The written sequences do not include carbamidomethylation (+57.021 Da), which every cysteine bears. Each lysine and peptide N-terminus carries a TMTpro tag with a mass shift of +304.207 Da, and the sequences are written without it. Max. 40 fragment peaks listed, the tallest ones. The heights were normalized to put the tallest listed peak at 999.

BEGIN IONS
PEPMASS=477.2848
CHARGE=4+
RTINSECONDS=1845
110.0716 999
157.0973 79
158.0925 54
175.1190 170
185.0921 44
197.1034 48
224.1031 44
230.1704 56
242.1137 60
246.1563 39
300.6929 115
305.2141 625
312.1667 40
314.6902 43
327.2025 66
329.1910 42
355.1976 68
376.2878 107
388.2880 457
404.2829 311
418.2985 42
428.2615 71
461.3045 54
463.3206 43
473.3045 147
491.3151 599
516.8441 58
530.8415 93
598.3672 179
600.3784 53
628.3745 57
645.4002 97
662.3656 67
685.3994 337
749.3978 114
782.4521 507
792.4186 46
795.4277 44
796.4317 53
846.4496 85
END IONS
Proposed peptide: VSHKPSGLVM[Oxidation]AR
Chance of being right: 0.99
Formula: C71[13C]14H146N20[15N]4O22S | Mass error: -0.8 ppm | Share of listed intensity explained: 81% | Species: Homo sapiens | Neutral mass: 1905.110 Da
Fragment ions: 110.0716: imm. H, 157.0973: internal-PS-CO, 158.0925: y1-NH3, 175.1190: y1, 185.0921: internal-PS, 224.1031: internal-PSG-H2O, 242.1137: internal-PSG, 246.1563: y2, 305.2141: tag ion, 314.6902: b3²⁺, 329.1910: y3-CH4SO, 355.1976: internal-PSGL, 376.2878: a1, 404.2829: b1, 428.2615: y4-CH4SO, 463.3206: a2, 473.3045: b2-H2O, 491.3151: b2, 530.8415: b4²⁺, 598.3672: y6-CH4SO, 600.3784: a3, 628.3745: b3, 662.3656: y6, 685.3994: y7-CH4SO, 749.3978: y7, 782.4521: y8-CH4SO, 846.4496: y8

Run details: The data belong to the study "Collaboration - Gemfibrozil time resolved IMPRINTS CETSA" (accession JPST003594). Species: Homo sapiens. Recorded for this sample: strain: PC3; fraction: 18. Proteolytic enzyme: trypsin. Setup: Q Exactive, HCD.